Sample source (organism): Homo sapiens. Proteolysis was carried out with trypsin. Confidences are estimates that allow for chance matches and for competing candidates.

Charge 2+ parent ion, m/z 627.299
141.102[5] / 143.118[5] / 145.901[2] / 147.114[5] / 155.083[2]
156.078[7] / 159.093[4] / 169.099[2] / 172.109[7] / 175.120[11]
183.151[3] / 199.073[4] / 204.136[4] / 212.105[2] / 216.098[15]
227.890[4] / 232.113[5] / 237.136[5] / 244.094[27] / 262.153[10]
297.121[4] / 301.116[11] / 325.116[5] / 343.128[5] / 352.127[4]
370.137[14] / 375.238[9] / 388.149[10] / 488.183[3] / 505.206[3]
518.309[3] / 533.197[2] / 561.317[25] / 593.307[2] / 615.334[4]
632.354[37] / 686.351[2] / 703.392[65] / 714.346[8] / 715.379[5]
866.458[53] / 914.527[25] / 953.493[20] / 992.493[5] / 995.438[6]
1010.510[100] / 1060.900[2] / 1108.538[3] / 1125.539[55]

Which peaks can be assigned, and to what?
175.120  y1 +R
262.153  y2 +S
375.238  y3 +L
561.317  y4 +W
632.354  y5 +A
703.392  y6 +A
866.458  y7 +Y
953.493  y8 +S
1010.510  y9 +G
1125.539  y10 +D
244.094  b2 +[Carbamidomethyl]-AD
301.116  b3 +G
388.149  b4 +S
615.334  y5-NH3
992.493  y9-H2O
370.137  b4-H2O
533.197  b5-H2O
216.098  a2
159.093  Imm-W

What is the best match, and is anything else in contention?
[Carbamidomethyl]-ADGSYAAWLSR (85%)